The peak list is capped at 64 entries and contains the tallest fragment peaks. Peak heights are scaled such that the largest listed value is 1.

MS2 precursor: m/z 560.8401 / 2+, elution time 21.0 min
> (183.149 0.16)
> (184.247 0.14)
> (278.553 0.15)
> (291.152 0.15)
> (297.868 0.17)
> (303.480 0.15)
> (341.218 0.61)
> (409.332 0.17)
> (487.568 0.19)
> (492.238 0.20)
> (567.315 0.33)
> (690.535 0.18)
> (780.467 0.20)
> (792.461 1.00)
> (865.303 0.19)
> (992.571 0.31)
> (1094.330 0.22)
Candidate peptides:
- KTVPKPEPPK: probable, 90%
Molecular formula: C52H89N13O14 | Matched intensity: 54% | Protein match: MICOS complex subunit MIC60 (CTHT_0073820, G0SHY5) | Precursor neutral mass: 1119.666 Da | Residues the ladder does not order: T2-V3, P4-K5, P6-E7, P8-K10
Interpreted peaks: 341.218 -> y3, 567.315 -> y5, 780.467 -> b7, 792.461 -> y7, 992.571 -> y9

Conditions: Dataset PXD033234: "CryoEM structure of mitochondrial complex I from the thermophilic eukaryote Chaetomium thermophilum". The biological material was derived from Thermochaetoides thermophila. Sample details: material: purified mitochondrial complex I. Digestion protease: trypsin. The instrument in this experiment was Orbitrap Fusion Lumos; ions were fragmented by HCD.